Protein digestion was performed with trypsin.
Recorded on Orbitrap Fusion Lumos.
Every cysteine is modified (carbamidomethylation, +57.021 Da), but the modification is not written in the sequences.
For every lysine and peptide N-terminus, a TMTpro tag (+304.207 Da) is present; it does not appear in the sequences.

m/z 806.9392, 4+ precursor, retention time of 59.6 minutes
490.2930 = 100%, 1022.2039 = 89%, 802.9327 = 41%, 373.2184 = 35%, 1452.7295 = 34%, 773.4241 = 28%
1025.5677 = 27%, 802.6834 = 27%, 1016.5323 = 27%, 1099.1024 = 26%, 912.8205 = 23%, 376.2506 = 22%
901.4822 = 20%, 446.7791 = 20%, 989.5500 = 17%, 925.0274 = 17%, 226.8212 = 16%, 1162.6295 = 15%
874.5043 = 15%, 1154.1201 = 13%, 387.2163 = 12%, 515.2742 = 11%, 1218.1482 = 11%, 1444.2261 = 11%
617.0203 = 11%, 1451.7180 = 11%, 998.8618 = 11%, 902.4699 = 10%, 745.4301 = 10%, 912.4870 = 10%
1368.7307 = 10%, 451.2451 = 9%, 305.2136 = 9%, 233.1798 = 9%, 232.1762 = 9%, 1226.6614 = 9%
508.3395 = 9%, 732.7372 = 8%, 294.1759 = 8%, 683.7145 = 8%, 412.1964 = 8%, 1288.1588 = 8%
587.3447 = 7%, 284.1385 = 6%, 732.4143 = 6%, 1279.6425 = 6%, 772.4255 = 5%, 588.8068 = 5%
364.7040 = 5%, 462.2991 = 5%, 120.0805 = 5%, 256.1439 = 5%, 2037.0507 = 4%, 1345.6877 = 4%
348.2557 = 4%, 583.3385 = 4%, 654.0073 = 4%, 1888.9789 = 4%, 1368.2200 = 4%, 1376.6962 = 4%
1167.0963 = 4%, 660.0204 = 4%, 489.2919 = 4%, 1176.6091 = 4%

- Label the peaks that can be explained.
  m/z 508.3395: y(2)
m/z 446.7791: y(5) 2+
m/z 874.5043: y(10) 2+
m/z 583.3385: y(10) 3+
m/z 925.0274: y(11) 2+
m/z 617.0203: y(11) 3+
m/z 989.5500: y(12) 2+
m/z 683.7145: y(13) 3+
m/z 732.7372: y(14) 3+
m/z 1162.6295: y(15) 2+
m/z 1226.6614: y(16) 2+
m/z 1368.2200: y(18) 2+
m/z 912.4870: y(18) 3+
m/z 376.2506: b(1)
m/z 490.2930: b(2)
m/z 587.3447: b(3)
m/z 773.4241: b(4)
m/z 901.4822: b(5)
m/z 1176.6091: b(7)
m/z 1376.6962: b(9)
m/z 1167.0963: b(15) 2+
m/z 1154.1201: y(15)-NH3 2+
m/z 1218.1482: y(16)-NH3 2+
m/z 348.2557: a(1)
m/z 462.2991: a(2)
m/z 745.4301: a(4)
m/z 802.6834: prec-NH3 4+
m/z 256.1439: int PW-CO
m/z 284.1385: int PW
m/z 412.1964: int PWQ
m/z 120.0805: imm F
m/z 305.2136: cleaved tag
m/z 802.9327: prec-NH3 4+ 13C
m/z 912.8205: y(18) 3+ 13C
m/z 1368.7307: y(18) 2+ 13C

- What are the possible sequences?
  1. ANPWQQFAETHNKGDRVEGK, probability 99%

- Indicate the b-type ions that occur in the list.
  b1, b2, b3, b4, b5, b7, b9 and b15.

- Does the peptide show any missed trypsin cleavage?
  Uncut after K13 and R16; total 2.